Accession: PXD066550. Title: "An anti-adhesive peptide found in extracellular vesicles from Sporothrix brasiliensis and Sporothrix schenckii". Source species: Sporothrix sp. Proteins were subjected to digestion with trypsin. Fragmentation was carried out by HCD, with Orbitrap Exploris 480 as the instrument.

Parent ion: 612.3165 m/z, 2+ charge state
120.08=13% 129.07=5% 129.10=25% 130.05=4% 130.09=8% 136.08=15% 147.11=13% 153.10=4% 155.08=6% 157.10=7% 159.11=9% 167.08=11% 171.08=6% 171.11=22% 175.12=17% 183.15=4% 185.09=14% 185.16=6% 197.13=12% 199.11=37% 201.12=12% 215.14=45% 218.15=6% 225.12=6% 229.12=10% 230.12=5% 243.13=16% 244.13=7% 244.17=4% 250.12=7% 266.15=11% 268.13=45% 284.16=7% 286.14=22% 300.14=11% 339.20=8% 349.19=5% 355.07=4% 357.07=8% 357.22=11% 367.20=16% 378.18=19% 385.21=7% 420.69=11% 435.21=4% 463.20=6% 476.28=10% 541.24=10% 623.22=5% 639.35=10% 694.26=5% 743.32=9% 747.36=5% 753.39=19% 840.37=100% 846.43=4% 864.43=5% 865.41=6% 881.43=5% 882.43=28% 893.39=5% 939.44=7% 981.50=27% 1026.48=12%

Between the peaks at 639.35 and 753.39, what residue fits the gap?
The residue matching the gap of 114.04 is asparagine (N), residue mass 114.04.

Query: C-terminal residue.
R (arginine).

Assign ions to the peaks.
y1 +R (175.12); y4 +STI (476.28); y5 +Y (639.35); y6 +N (753.39); y7 +E (882.43); y8 +V (981.50); b2 +EI (243.13); b2-H2O (225.12); a2 (215.14); immonium Y (136.08)

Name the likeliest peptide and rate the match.
* EIVENYSTIR (firm)

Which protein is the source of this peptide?
chitin synthase (SEUCBS140593_001145, A0ABP0AVR4, Sporothrix eucalyptigena), residues 1498 to 1507; number of other genes with the same peptide: 1.

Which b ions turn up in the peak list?
b2.

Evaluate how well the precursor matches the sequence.
Theoretical m/z 612.3170; mass error -0.8 ppm.